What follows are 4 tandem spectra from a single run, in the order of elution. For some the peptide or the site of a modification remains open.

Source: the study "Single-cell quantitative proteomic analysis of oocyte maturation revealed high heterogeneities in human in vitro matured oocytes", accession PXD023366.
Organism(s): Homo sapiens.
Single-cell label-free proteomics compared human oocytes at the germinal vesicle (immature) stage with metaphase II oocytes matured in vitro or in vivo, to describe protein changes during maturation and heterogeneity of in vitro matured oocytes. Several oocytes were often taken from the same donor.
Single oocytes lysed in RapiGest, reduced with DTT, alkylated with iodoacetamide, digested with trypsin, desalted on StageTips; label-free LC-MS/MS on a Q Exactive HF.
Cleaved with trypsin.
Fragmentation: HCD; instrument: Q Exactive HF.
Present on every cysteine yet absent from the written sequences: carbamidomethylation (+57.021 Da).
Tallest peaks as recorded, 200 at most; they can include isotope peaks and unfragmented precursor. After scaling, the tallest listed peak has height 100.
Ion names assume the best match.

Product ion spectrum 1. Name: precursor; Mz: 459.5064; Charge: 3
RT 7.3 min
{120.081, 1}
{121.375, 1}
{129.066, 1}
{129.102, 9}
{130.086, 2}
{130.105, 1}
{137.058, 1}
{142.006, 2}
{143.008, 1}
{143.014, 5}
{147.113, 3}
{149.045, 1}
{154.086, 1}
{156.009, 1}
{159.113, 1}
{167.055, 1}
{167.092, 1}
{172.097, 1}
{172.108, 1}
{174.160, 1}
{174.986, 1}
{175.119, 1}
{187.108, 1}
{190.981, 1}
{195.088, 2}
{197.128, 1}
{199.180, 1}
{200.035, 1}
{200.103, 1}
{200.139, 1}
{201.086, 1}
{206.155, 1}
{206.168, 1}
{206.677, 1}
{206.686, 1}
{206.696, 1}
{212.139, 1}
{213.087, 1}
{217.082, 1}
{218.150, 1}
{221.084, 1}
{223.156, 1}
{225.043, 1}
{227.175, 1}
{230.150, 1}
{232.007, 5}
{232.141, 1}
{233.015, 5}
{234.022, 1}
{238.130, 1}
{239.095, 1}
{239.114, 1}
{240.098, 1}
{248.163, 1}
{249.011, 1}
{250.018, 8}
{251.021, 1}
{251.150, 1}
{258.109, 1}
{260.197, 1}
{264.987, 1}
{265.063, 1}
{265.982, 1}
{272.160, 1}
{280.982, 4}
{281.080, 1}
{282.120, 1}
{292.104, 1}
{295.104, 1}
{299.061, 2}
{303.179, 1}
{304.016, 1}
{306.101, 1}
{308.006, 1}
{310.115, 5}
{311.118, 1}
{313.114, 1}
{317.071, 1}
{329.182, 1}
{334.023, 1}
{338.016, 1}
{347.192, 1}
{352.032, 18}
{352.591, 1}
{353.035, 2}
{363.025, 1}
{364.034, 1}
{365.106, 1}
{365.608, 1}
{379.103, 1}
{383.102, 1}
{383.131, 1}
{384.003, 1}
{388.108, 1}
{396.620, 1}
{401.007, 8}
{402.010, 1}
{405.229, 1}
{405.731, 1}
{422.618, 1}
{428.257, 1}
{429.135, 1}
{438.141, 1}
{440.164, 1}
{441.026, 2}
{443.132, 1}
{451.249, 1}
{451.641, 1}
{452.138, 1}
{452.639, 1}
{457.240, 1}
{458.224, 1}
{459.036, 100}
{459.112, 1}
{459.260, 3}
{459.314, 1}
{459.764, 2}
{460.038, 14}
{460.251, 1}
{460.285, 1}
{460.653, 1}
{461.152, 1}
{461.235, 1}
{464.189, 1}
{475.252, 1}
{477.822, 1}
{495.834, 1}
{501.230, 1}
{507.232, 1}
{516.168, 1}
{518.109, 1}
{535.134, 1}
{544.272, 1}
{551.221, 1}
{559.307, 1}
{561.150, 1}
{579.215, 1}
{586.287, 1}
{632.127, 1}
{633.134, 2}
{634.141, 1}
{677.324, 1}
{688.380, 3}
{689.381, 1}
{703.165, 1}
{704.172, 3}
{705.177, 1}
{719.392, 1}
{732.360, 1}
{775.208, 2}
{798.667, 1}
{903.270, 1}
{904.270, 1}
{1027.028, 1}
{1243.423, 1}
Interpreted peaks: 129.102 (y1-H2O); 310.115 (b3); 147.113 (y1); 130.086 (y1-NH3); 195.088 (b2); 218.150 (y2); 329.182 (y3-H2O); 282.120 (a3); 292.104 (b3-H2O); 200.139 (y2-H2O); 703.165 (b7); 311.118 (b3 isotope); 457.240 (y4-H2O); 238.130 (y4^2+); 632.127 (b6); 167.092 (a2); 464.189 (b5); 130.105 (y1-H2O isotope); 586.287 (y5-NH3); 347.192 (y3); 475.252 (y4)
Match: HGDPGDAAQQEAK and an iron(III) ion in place of three protons (+52.911 Da), position not fixed by the fragments
Match confidence: high, 90%

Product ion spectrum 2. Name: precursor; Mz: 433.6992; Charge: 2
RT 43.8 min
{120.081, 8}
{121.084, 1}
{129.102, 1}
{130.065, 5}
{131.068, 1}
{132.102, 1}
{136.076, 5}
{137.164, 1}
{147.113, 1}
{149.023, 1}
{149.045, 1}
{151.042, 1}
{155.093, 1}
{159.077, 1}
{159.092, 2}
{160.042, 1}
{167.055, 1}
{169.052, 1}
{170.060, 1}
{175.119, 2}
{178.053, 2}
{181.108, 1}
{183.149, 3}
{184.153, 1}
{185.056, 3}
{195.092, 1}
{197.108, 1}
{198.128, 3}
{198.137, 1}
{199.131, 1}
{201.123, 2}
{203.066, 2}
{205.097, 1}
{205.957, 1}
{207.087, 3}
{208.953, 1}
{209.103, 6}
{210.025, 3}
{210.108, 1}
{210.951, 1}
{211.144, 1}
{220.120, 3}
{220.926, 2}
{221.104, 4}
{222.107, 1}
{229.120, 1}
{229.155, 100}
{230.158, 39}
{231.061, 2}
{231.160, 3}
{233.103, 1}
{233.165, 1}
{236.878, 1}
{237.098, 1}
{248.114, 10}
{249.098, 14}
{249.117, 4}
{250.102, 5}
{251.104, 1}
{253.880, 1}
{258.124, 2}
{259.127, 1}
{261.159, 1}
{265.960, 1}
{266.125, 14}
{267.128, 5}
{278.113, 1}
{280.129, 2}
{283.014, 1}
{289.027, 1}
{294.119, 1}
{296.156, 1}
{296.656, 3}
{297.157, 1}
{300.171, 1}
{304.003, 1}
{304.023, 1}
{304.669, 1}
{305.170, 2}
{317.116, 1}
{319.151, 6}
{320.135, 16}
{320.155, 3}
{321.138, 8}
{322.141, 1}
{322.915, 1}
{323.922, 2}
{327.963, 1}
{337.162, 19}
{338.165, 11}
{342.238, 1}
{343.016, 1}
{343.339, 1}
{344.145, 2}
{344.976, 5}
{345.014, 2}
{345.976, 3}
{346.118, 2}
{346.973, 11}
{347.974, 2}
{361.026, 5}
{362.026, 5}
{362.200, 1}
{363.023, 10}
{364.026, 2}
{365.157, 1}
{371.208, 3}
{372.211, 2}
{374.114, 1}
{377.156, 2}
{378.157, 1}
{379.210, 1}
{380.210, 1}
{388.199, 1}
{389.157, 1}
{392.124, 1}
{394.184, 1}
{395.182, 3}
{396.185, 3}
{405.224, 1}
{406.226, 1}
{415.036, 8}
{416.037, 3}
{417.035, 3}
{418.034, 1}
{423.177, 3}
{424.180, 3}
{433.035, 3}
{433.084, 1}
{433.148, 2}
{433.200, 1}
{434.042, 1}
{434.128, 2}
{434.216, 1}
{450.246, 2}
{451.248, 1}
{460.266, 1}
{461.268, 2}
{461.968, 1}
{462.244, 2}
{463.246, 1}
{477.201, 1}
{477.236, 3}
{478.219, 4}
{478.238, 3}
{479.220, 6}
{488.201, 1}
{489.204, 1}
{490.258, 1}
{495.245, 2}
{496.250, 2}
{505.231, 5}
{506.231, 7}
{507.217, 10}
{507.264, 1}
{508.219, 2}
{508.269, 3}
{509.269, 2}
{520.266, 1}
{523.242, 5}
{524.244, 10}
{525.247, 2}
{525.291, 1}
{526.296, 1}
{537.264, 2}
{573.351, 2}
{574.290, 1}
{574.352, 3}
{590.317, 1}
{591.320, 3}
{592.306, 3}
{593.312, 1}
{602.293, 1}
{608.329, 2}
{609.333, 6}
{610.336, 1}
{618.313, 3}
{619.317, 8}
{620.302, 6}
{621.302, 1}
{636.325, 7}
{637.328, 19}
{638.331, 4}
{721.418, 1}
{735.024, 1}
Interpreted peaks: nothing assigned
Match: unassigned

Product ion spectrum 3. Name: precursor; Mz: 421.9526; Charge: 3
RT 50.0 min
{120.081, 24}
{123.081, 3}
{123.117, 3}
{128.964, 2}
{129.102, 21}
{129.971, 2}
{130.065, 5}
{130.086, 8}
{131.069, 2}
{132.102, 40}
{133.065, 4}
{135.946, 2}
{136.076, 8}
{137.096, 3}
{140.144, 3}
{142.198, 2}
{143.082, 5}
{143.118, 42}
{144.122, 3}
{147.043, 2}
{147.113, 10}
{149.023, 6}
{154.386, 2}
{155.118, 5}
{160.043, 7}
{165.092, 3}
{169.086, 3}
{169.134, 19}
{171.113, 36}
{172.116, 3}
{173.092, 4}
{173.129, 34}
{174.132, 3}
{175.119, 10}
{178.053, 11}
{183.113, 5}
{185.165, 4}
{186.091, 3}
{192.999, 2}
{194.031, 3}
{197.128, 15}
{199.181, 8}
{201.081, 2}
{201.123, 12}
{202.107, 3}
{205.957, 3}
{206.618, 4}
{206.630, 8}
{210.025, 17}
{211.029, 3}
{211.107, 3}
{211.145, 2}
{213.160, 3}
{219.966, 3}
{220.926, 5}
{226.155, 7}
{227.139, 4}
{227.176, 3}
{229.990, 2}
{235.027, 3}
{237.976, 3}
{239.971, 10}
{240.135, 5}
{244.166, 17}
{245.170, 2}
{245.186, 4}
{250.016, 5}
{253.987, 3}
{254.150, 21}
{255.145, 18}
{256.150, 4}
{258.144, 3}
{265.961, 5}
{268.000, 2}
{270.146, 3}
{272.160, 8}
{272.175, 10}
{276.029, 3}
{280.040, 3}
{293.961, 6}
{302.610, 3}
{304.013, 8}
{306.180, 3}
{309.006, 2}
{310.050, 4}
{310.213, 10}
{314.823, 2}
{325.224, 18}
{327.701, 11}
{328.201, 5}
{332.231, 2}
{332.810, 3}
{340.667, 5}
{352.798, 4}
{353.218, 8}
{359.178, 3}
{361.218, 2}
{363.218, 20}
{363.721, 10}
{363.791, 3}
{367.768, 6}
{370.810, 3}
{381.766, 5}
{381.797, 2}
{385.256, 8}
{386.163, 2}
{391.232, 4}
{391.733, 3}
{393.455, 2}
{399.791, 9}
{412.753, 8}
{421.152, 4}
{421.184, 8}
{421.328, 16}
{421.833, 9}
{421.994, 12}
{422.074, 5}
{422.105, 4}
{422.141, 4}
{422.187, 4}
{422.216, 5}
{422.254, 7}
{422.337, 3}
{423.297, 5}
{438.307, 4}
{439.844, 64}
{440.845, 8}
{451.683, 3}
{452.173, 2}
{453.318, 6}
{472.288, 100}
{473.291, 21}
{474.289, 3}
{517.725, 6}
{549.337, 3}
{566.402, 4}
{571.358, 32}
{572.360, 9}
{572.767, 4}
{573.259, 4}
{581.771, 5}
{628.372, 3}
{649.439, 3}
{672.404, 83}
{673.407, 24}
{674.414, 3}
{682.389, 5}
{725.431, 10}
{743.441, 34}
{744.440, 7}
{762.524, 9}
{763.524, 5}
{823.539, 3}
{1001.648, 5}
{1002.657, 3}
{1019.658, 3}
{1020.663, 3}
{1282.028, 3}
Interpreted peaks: 132.102 (y1); 129.102 (b2^2+); 325.224 (b6^2+); 762.524 (b7); 453.318 (b4); 763.524 (b7 isotope); 1001.648 (b10-H2O); 381.766 (b7^2+); 245.186 (y2); 438.307 (b8^2+); 227.176 (y2-H2O); 1019.658 (b10); 1020.663 (b10 isotope); 1002.657 (b10-H2O isotope); 649.439 (b6)
Match: KKPVPVLLGSLL
Match confidence: high, 85%
Next best: anything else (very low, 15%)
Calculated mass: 1262.8326 Da

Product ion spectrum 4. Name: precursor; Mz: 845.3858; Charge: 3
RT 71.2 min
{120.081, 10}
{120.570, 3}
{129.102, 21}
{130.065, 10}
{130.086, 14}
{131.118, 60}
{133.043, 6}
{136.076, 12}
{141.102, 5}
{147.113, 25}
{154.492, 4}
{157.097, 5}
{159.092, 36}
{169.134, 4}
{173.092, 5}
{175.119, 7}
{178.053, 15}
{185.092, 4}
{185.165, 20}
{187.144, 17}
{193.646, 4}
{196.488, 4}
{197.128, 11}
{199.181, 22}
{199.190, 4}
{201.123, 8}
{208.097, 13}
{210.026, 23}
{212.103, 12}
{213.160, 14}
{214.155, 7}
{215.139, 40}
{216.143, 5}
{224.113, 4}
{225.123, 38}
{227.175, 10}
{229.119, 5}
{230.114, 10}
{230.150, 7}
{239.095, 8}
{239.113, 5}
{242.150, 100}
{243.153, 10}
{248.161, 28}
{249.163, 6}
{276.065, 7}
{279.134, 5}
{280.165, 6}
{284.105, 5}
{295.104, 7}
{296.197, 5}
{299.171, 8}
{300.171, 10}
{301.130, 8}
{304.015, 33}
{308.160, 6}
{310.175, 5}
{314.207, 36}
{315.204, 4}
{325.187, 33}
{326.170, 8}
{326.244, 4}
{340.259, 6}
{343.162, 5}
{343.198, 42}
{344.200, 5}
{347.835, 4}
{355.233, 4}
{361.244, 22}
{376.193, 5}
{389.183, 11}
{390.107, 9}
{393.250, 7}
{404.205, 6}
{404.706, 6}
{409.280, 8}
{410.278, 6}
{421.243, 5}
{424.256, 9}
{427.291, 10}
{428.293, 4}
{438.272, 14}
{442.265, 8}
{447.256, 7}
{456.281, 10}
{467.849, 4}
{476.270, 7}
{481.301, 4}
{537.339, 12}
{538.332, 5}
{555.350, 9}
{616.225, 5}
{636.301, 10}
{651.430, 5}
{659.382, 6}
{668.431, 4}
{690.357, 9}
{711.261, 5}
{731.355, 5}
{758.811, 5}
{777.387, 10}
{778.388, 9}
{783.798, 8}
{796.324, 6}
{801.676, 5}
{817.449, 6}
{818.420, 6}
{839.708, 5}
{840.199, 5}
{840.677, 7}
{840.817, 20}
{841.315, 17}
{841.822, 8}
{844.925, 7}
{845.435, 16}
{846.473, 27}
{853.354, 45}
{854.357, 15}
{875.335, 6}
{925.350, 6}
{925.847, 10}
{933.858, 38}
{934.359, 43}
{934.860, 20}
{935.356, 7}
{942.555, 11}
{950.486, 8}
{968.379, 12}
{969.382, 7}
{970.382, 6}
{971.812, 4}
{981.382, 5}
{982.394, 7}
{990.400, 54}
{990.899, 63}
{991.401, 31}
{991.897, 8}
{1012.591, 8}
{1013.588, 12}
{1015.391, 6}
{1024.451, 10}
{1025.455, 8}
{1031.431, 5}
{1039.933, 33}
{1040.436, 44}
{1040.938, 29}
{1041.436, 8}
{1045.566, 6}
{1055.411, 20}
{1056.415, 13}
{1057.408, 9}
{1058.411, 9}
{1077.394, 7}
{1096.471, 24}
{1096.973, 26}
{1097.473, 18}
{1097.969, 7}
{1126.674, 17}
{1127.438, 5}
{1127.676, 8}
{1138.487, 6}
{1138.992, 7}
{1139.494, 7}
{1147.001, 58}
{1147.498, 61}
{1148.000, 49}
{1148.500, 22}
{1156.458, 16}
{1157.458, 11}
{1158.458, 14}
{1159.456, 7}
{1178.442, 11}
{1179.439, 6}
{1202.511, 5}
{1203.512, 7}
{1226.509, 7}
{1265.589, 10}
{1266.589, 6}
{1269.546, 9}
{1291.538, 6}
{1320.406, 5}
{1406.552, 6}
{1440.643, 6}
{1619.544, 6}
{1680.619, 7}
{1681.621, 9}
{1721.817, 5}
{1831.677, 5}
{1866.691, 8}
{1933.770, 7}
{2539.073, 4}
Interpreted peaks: 242.150 (b2); 990.899 (y16^2+ isotope); 1147.498 (y19^2+ isotope); 1147.001 (y19^2+); 990.400 (y16^2+); 1148.000 (y19^2+ 2nd isotope); 853.354 (y7); 1040.436 (y17^2+ isotope); 934.359 (y15^2+ isotope); 343.198 (b3); 215.139 (internal TL); 225.123 (b2-NH3); 933.858 (y15^2+); 159.092 (imm W); 314.207 (internal TLV); 325.187 (b3-H2O); 1039.933 (y17^2+); 991.401 (y16^2+ 2nd isotope); 1040.938 (y17^2+ 2nd isotope); 248.161 (y2); 1096.973 (y18^2+ isotope); 147.113 (y1); 1096.471 (y18^2+); 361.244 (y3); 1148.500 (y19^2+ 3rd isotope); 129.102 (y1-H2O); 934.860 (y15^2+ 2nd isotope); 1055.411 (y9); 185.165 (internal LV-CO); 840.817 (y14^2+); 1097.473 (y18^2+ 2nd isotope); 841.315 (y14^2+ isotope); 187.144 (internal TL-CO); 1156.458 (y10); 854.357 (y7 isotope); 213.160 (internal LV); 1158.458 (y10 2nd isotope); 130.086 (y1-NH3); 438.272 (b4-H2O); 1056.415 (y9 isotope); 968.379 (y8); 537.339 (b5-H2O); 212.103 (internal QT-H2O); 1157.458 (y10 isotope); 197.128 (internal TL-H2O); 456.281 (b4); 1265.589 (b10); 427.291 (internal TLVL); 230.114 (internal QT); 243.153 (b2 isotope); 636.301 (y5); 925.847 (y15-NH3^2+ isotope); 300.171 (internal LW); 555.350 (b5); 1269.546 (y11); 1681.621 (y14 isotope); 783.798 (y13^2+); 1041.436 (y17^2+ 3rd isotope); 201.123 (internal DL-CO); 442.265 (internal QTLV); 841.822 (y14^2+ 2nd isotope); 991.897 (y16^2+ 3rd isotope); 301.130 (internal WN); 326.170 (b3-NH3); 1866.691 (y15); 476.270 (y4); 214.155 (a2); 1159.456 (y10 3rd isotope); 1139.494 (y19-NH3^2+ 2nd isotope); 1097.969 (y18^2+ 3rd isotope); 230.150 (y2-H2O); 1680.619 (y14); 1138.992 (y19-NH3^2+ isotope); 969.382 (y8 isotope); 276.065 (internal CD); 935.356 (y15^2+ 3rd isotope); 133.043 (imm C(cam)); 796.324 (y6); 1266.589 (b10 isotope); 925.350 (y15-NH3^2+); 970.382 (y8 2nd isotope); 1406.552 (y12); 1138.487 (y19-NH3^2+); 249.163 (y2 isotope); 839.708 (prec-NH3^3+); 1202.511 (y20-NH3^2+); 229.119 (internal DL); 216.143 (internal TL isotope); 344.200 (b3 isotope); 296.197 (internal TLV-H2O); 315.204 (a3); 428.293 (internal TLVL isotope); 326.244 (internal LVL); 668.431 (b6)
Match: LQTLVLWNCDITSDGCCDLTK + a sodium ion in place of a proton (+21.982 Da) (site open)
Match confidence: high, 90%